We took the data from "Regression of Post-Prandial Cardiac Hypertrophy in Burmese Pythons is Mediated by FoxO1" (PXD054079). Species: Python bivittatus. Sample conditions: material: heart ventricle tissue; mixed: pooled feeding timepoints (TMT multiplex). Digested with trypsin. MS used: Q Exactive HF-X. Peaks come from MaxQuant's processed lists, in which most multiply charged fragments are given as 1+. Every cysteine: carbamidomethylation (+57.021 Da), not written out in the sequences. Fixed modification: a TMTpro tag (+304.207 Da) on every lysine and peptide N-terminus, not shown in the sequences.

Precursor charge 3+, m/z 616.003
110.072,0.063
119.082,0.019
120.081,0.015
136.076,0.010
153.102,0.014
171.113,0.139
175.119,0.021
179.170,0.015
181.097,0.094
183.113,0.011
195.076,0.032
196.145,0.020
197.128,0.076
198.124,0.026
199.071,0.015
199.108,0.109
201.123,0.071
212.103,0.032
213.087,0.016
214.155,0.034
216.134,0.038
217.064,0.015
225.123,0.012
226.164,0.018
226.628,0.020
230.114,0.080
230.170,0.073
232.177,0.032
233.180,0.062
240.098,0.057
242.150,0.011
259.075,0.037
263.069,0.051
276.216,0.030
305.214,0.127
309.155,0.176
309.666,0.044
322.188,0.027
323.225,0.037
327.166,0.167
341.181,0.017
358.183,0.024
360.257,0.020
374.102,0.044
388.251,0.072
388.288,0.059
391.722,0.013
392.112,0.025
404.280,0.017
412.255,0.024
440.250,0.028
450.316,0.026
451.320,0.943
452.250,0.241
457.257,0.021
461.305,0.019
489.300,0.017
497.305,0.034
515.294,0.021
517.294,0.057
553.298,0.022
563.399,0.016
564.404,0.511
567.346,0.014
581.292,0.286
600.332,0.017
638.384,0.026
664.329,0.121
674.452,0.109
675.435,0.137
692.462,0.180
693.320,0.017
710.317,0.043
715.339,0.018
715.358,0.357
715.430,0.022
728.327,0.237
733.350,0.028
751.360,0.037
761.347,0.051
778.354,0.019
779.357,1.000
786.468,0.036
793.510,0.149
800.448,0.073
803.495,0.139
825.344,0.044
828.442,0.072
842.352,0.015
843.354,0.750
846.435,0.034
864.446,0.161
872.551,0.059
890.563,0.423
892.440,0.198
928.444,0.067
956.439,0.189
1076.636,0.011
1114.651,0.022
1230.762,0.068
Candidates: {"M[Oxidation]EM[Oxidation]DIPTQIK": "firm"}
Modified residues: oxidation on M1 and oxidation on M3
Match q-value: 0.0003
From protein: Titin (TTN, A0A9F5I8Y1)
Residues: 786-795
Species: Python bivittatus
Measured neutral mass: 1844.987 Da
Residues whose order the peaks leave open: none
Fragment assignments: 171.113 internal PT-CO | 181.097 internal PT-H2O | 199.108 internal PT | 212.103 internal TQ-H2O | 214.155 internal QI-CO | 226.164 y1++ | 230.114 internal TQ | 242.150 internal QI | 263.069 internal M[Oxidation]D | 305.214 whole tag | 309.155 internal PTQ-H2O | 327.166 internal PTQ | 374.102 internal EM[Oxidation]D-H2O | 388.251 y4-H2O++ | 392.112 internal EM[Oxidation]D | 440.250 internal IPTQ | 451.320 y1 | 452.250 b1 | 517.294 b2-CH4SO | 553.298 a2 | 564.404 y2 | 581.292 b2 | 664.329 b3-CH4SO | 674.452 y3-H2O | 675.435 y3-NH3 | 692.462 y3 | 710.317 b3-H2O | 728.327 b3 | 779.357 b4-CH4SO | 793.510 y4 | 825.344 b4-H2O | 843.354 b4 | 872.551 y5-H2O | 890.563 y5 | 892.440 b5-CH4SO | 928.444 a5 | 956.439 b5